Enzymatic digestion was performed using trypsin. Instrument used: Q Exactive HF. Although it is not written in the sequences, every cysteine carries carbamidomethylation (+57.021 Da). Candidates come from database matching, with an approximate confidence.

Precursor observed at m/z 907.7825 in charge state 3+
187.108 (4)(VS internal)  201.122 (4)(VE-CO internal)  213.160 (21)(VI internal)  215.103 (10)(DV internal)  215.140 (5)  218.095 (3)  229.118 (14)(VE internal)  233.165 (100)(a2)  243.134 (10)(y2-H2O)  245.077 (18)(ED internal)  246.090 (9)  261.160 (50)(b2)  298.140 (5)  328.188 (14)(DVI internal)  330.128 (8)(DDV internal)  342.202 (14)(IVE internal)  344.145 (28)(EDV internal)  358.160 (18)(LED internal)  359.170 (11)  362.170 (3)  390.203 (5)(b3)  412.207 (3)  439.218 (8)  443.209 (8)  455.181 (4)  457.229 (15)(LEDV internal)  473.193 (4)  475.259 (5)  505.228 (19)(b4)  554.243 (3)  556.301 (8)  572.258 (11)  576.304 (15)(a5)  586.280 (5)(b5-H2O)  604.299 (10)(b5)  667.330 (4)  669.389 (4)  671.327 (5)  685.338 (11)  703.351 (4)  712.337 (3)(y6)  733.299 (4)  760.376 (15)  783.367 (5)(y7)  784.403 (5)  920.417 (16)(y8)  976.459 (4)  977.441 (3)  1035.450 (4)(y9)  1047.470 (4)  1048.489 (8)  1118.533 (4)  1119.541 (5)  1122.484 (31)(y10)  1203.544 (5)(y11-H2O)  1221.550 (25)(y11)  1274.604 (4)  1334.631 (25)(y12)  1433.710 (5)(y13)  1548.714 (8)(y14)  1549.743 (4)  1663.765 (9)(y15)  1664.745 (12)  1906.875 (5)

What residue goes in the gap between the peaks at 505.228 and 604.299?
It works out to 99.071, which fits valine (V) (residue mass 99.068).

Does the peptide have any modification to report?
Negative.

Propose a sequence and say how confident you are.
FLEDVIVEIDDVLVSDHAGHQEEL, probability 99%